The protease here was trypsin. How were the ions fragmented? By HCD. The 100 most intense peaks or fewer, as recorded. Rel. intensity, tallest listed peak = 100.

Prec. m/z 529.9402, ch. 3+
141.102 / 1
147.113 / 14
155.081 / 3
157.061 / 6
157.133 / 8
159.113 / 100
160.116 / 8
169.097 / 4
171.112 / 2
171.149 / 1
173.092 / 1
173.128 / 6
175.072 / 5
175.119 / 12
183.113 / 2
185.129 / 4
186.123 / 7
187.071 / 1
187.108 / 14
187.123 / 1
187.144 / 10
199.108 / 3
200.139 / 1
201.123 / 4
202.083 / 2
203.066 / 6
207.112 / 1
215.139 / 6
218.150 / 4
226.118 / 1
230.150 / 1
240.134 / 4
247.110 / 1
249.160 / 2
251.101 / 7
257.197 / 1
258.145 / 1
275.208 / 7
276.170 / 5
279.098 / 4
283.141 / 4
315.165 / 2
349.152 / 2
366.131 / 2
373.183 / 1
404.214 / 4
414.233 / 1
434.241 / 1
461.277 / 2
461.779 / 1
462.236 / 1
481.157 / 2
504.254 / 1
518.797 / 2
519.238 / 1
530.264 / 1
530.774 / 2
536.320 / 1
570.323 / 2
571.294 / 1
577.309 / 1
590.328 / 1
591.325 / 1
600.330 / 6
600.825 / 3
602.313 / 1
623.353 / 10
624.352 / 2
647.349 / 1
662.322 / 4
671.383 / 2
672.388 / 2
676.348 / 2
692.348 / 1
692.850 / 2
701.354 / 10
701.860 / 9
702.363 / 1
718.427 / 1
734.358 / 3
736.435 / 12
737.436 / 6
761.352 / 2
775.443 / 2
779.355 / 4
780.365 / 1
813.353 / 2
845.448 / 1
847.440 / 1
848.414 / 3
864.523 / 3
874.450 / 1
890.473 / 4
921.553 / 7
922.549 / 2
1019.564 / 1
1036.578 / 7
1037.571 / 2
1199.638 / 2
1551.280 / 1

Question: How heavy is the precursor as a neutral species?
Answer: Subtract 1.00728 from the m/z and multiply the result by 3: 1586.799 Da.

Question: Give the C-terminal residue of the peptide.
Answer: Lysine, i.e. K.

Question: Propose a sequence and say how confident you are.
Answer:
#1 SVSDYDGKLSNFKK (confidence 99%)

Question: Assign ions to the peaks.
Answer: 147.113: y1 | 159.113: a2 | 160.116: a2 isotope | 169.097: b2-H2O | 173.128: int(LS-CO) | 175.072: int(SD-CO) | 183.113: int(LS-H2O) | 186.123: int(GK) | 187.108: b2 | 201.123: int(LS) | 202.083: int(SN) | 203.066: int(SD) | 251.101: int(DY-CO) | 257.197: y2-H2O | 275.208: y2 | 276.170: int(FK) | 279.098: int(DY) | 315.165: int(LSN) | 349.152: int(SNF) | 366.131: int(SDY) | 414.233: int(DGKL) | 461.277: y8++ | 461.779: y8++ isotope | 462.236: int(LSNF) | 481.157: int(SDYD) | 518.797: y9++ | 536.320: y4 | 591.325: y10-H2O++ | 600.330: y10++ | 623.353: y5 | 624.352: y5 isotope | 692.348: y12-H2O++ | 692.850: y12-NH3++ | 701.354: y12++ | 701.860: y12++ isotope | 702.363: y12++ 2nd isotope | 718.427: y6-H2O | 736.435: y6 | 737.436: y6 isotope | 864.523: y7 | 921.553: y8 | 922.549: y8 isotope | 1019.564: y9-NH3 | 1036.578: y9 | 1199.638: y10

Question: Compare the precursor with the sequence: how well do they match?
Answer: With a calculated m/z of 529.9386, the error comes to +3.0 ppm.

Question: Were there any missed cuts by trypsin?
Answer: 2, namely after K8 and K13.